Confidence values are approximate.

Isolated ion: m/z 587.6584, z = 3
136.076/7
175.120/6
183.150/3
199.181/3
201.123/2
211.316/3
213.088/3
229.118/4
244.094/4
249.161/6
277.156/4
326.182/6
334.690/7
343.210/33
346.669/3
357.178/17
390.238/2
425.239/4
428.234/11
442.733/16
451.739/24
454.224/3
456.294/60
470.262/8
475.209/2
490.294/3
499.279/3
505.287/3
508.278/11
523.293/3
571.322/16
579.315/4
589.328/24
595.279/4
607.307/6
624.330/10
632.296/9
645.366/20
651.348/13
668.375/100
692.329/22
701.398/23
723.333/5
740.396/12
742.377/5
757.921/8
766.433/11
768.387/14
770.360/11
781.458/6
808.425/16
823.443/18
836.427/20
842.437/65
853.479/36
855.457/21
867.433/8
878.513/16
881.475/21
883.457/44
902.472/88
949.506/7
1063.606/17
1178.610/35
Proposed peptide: GLAVMVPIYALHHDPK [45%]
Peak identities:
  645.366 y11^2
  571.322 b6
  668.375 b7
  781.458 b8
  136.076 imm Y

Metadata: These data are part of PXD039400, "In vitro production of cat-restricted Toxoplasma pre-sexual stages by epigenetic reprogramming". Species listed for the study: Homo sapiens and Toxoplasma gondii RH. Experimental condition: strain: RH AP2XII-1 mAID / AP2XI-2 mAID; material: infected human foreskin fibroblast cells; genotype: AP2XII-1 and AP2XI-2 conditional double knockdown (auxin-inducible degron); treatment: indole-3-acetic acid (AP2 depletion); time: 48 h; medium: DMEM with 10% fetal bovine serum. The digest was prepared with trypsin. Instrument used: Q Exactive HF.